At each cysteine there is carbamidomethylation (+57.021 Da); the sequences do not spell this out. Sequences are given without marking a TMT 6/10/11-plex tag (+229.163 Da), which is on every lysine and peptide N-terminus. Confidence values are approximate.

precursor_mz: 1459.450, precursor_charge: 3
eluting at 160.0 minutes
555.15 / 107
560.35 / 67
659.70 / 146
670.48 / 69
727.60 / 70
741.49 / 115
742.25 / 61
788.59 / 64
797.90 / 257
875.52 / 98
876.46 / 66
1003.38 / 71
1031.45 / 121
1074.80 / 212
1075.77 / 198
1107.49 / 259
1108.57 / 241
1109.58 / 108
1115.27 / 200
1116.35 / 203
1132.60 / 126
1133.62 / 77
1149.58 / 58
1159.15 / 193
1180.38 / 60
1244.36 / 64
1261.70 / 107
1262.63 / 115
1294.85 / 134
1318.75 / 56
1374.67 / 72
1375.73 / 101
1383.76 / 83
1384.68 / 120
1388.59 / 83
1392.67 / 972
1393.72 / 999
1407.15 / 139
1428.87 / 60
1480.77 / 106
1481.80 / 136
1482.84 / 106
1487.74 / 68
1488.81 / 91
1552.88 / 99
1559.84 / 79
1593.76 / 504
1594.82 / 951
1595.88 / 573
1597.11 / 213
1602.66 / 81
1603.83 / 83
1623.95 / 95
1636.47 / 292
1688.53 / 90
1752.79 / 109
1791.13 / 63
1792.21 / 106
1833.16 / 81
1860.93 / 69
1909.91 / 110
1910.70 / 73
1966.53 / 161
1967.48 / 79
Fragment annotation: y3 at 560.35 | b10²⁺ or y4 at 659.70 | b4 at 670.48 | y5 at 788.59 | b12²⁺ at 797.90 | y6 at 875.52 | y6+i at 876.46 | y7 at 1003.38 | b17²⁺ at 1074.80 | b8 at 1107.49 | y18²⁺ at 1115.27 | y8 at 1132.60 | y8+i at 1133.62 | b19-H2O²⁺ at 1149.58 | y9 at 1261.70 | y10 at 1374.67 | y23²⁺ at 1392.67 | b11 at 1480.77 | y11 at 1487.74 | b12 at 1593.76 | y12 at 1602.66 | y12+i at 1603.83
Potential peptides:
#1 LTLLHNGEPLYIPVTQEPAPMTEDLLEEQSEVLAK [0.99]
PTMs: only the fixed ones
Matched intensity: 35%
Bonds covered: 14 of 34
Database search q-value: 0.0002
Order not shown by the fragments: L1-L4, H5-E8, P9-Y11, P13-E17, P18-E23, E31-V32, L33-K35

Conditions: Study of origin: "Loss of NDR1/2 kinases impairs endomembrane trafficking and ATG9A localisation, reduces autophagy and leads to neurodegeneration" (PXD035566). Species: Mus musculus. Sample conditions: strain: C57BL/6J background; material: hippocampus; time: postnatal day 20; extract: total proteome (phospho-enrichment flow-through), high-pH reversed-phase fraction; tmt mix: 5 control and 5 Ndr1/2 double knockout hippocampi; fraction: high-pH fraction 4. Proteolysis: trypsin. Recorded with CID fragmentation (instrument: Orbitrap Eclipse). Low-resolution MS/MS; allow 0.5 m/z on fragment masses.